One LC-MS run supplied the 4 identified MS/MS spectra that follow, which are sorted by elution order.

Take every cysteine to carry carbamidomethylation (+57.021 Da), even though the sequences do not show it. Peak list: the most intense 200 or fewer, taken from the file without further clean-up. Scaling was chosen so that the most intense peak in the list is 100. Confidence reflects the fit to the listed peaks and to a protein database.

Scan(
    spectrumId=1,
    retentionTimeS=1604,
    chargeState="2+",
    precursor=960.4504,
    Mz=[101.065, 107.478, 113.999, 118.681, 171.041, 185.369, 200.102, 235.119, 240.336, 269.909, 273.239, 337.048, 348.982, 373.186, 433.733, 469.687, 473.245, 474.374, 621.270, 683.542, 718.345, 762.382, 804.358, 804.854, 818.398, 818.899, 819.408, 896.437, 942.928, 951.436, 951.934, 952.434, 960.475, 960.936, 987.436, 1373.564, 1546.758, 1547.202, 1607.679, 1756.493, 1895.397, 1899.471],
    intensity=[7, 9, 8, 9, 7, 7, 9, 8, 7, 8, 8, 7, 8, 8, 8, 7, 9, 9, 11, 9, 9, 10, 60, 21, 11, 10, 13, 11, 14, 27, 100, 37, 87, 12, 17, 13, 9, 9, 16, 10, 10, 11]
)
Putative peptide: QAIPHSQGNPGDSSAPSGGR [90%]
Matched intensity: 49%; Residues the ladder does not order: Q1-A2, P4-Q7, P10-D12, S13-A15, P16-R20
Peak annotations:
951.934,p-NH3²⁺
804.358,y17²⁺
952.434,p-NH3²⁺ 13C
951.436,p-H2O²⁺
804.854,y17²⁺ 13C
987.436,y11
819.408,b8
621.270,internal-PHSQGN
762.382,b7
718.345,y8
473.245,y5
200.102,b2
235.119,internal-PH

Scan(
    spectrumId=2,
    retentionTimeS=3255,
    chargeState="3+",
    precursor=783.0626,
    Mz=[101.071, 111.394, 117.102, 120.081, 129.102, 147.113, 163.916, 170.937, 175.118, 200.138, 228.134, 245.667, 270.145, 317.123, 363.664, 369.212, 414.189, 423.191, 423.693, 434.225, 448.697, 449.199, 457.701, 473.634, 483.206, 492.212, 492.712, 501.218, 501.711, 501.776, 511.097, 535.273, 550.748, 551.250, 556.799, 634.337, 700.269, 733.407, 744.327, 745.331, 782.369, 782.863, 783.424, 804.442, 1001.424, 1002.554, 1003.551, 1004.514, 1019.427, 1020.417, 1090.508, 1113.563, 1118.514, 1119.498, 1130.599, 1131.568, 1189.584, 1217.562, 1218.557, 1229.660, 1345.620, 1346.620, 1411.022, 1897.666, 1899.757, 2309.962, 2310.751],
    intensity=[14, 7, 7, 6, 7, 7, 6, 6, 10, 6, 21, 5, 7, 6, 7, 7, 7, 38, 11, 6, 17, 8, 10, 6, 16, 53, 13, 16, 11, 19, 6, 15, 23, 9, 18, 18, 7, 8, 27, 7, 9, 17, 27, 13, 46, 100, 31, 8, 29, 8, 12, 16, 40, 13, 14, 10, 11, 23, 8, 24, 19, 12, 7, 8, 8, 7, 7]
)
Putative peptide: RANEDSATSSVVQPTAVVTTEGK [99%]
Matched intensity: 70%; Taxon: Marchantia polymorpha; Residues the ladder does not order: R1-A7, P14-T15, T20-G22
Peak annotations:
1002.554,y10
1001.424,b10-H2O
1118.514,b11
423.191,b8²⁺
1003.551,y10 13C
1019.427,b10
744.327,b7
1229.660,y12
1217.562,b12
550.748,b11-H2O²⁺
228.134,internal-VQ
501.776,y10²⁺
1345.620,b13
556.799,y11-H2O²⁺
634.337,y6
1113.563,y11-NH3
501.218,b10-H2O²⁺
535.273,y5
1130.599,y11
101.071,immonium Q
804.442,y8
1346.620,b13 13C
1090.508,a11
501.711,b10-NH3²⁺
1189.584,a12
423.693,b8²⁺ 13C
457.701,b9-H2O²⁺
551.250,b11-H2O²⁺ 13C
733.407,y7
1218.557,b12 13C
129.102,y1-H2O
369.212,internal-PTAV
363.664,b7-H2O²⁺
745.331,b7 13C
147.113,y1
270.145,internal-PTA
414.189,b8-H2O²⁺
200.138,internal-VQ-CO
434.225,y4

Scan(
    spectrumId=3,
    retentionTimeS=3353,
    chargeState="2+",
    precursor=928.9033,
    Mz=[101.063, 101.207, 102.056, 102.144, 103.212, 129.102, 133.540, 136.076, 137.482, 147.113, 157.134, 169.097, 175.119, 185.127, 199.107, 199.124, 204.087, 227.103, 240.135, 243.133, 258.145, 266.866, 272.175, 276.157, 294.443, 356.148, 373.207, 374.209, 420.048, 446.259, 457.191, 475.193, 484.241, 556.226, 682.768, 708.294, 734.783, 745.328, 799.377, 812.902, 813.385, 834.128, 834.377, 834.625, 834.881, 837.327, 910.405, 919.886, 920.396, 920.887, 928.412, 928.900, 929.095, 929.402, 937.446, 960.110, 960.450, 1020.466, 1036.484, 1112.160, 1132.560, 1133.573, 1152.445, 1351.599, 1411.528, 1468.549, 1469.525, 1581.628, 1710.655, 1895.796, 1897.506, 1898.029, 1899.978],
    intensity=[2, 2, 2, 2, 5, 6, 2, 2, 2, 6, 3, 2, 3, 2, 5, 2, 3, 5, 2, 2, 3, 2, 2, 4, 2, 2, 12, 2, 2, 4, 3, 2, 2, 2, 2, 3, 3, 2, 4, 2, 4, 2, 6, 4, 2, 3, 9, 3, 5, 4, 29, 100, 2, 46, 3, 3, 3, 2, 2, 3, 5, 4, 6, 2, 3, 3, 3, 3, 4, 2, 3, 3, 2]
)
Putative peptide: RDSSFDEAEDMQGIEK [90%]
Matched intensity: 53%; Residues the ladder does not order: R1-D6, A8-D10, M11-Q12
Peak annotations:
928.900,p²⁺
929.402,p²⁺ 13C
147.113,y1
1152.445,b10
129.102,y1-H2O
920.396,p-NH3²⁺
446.259,y4
276.157,y2
1710.655,b15
258.145,y2-H2O
919.886,p-H2O²⁺
837.327,b7
734.783,b13²⁺
708.294,b6
1468.549,b13
1411.528,b12
1581.628,b14
102.056,immonium E
1020.466,y9

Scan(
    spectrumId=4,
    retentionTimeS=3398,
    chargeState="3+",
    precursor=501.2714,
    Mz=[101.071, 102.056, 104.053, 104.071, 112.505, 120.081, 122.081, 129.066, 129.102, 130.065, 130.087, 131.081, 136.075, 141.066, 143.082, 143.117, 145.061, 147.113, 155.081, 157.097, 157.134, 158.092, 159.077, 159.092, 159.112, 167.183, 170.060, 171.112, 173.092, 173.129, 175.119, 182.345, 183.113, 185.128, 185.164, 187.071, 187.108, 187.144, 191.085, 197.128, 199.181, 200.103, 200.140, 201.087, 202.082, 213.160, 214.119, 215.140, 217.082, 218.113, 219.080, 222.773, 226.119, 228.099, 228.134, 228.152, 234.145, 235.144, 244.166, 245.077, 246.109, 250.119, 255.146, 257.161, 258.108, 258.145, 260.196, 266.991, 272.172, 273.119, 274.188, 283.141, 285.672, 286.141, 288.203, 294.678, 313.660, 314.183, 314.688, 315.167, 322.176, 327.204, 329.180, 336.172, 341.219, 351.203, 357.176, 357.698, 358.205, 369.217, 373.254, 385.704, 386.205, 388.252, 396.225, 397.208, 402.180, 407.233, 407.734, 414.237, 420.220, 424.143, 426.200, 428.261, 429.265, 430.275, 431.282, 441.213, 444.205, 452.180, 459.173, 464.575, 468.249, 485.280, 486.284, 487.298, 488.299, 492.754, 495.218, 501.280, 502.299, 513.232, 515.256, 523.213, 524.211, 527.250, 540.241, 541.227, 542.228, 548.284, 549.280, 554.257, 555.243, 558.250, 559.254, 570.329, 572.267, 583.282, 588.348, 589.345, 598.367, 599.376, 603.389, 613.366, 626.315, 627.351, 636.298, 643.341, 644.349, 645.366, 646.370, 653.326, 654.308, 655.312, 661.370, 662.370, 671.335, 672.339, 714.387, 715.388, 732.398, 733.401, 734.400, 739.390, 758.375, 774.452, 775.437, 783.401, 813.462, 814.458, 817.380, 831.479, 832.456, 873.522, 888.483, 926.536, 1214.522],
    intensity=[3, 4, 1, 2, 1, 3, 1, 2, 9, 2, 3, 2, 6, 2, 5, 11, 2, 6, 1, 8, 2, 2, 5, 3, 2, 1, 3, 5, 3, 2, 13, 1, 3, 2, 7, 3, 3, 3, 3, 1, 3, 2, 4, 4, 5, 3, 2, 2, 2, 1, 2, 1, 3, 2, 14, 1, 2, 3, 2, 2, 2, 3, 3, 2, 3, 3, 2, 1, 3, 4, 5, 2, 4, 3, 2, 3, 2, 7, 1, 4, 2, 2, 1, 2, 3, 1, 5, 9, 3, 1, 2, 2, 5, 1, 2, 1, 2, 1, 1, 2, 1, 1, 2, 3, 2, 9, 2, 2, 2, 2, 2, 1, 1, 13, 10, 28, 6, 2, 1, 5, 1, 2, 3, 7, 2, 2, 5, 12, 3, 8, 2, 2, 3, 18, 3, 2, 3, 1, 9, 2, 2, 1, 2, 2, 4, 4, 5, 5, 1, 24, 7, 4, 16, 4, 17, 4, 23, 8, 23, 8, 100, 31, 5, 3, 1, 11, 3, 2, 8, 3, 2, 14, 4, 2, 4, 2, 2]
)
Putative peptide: VGEASNIVSGTGGVVR [99%]
Matched intensity: 64%; Residues the ladder does not order: none
Peak annotations:
732.398,y8
733.401,y8 13C
487.298,y5
645.366,y7
671.335,b7
714.387,y8-H2O
558.250,b6
654.308,b7-NH3
228.134,internal-NI
175.119,y1
541.227,b6-NH3
129.102,a2
588.348,y6
357.698,y8-H2O²⁺
430.275,y4
672.339,b7 13C
715.388,y8-H2O 13C
157.097,b2
813.462,y9-H2O
185.164,internal-IV-CO
646.370,y7 13C
314.183,y7-H2O²⁺
488.299,y5 13C
643.341,a7
202.082,internal-SN
357.176,b4
734.400,y8 13C2
274.188,y2
386.205,internal-ASNI
159.077,internal-AS
540.241,b6-H2O
653.326,b7-H2O
201.087,internal-EA
285.672,y6-H2O²⁺
273.119,internal-ASN
200.140,internal-NI-CO
102.056,immonium E
655.312,b7-NH3 13C
315.167,internal-SNI
627.351,y7-H2O
559.254,b6 13C
294.678,y6²⁺
187.071,internal-GE
173.092,internal-EA-CO
187.108,internal-VS
286.141,b3
213.160,internal-IV
542.228,b6-NH3 13C
258.108,internal-GEA
258.145,a3
257.161,y2-NH3
431.282,y4 13C
246.109,internal-SGT
926.536,y10-H2O
214.119,internal-GGV
589.345,y6 13C
414.237,internal-SNIV
373.254,y3
228.099,internal-SGT-H2O
570.329,y6-H2O
145.061,internal-SG
131.081,internal-AS-CO
327.204,internal-NIV
141.066,internal-AS-H2O
426.200,b5-H2O
159.112,internal-VS-CO
444.205,b5
158.092,y1-NH3
314.688,y7-H2O²⁺ 13C
468.249,y15³⁺
329.180,a4
644.349,a7 13C
407.233,y9-H2O²⁺
407.734,y9-H2O²⁺ 13C

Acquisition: The sample originates from Marchantia polymorpha. The protease used was trypsin. Mass spectrometer Q Exactive Plus, fragmentation HCD.